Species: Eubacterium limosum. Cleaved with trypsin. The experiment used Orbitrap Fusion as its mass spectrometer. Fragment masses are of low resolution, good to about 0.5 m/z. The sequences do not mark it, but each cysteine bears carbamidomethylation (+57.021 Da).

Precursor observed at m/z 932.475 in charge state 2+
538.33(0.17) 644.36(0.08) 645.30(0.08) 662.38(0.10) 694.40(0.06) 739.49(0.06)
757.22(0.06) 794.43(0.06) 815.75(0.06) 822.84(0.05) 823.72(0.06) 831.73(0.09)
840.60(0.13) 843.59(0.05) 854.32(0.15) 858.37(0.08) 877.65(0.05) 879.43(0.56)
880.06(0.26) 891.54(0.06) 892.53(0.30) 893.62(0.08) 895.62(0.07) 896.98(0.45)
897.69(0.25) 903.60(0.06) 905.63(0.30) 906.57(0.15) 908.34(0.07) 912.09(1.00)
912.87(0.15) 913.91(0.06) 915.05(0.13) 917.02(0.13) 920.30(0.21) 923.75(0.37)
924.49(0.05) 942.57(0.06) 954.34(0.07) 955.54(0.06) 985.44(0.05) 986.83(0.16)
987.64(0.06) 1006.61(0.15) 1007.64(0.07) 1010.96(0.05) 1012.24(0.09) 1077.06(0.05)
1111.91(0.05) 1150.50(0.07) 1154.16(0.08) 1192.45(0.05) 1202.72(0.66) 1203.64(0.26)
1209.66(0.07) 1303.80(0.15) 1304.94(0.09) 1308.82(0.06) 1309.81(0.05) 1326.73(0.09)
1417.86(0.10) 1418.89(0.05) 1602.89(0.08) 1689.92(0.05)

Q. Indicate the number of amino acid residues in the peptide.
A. Its length is 17 residues.

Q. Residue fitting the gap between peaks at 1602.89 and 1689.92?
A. Difference 87.03, in line with serine (S) (residue mass 87.03).

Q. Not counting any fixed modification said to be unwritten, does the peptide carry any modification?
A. No, none.

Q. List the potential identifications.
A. AMMLNTPVNPTGVLYSR
Confidence: confident

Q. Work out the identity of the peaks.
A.
y4: 538.33
y6: 694.40
y8: 892.53
y9: 1006.61
y11: 1202.72
y12: 1303.80
y13: 1417.86
y15^2: 831.73
y16^2: 896.98
b6: 662.38
b8: 858.37
b13: 1326.73
b15: 1602.89
b16: 1689.92
b6-18: 644.36
b8-18: 840.60
b12-18: 1209.66
b13-18: 1308.82
parent-18^2: 923.75
y8 13C: 893.62
y9 13C: 1007.64
y11 13C: 1203.64
y12 13C: 1304.94
y13 13C: 1418.89

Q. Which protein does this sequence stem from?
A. Aminotransferase (PTZ04_20580, A0ABT5UUQ3), residues 168 to 184 (not unique: other genes encoding it, 2).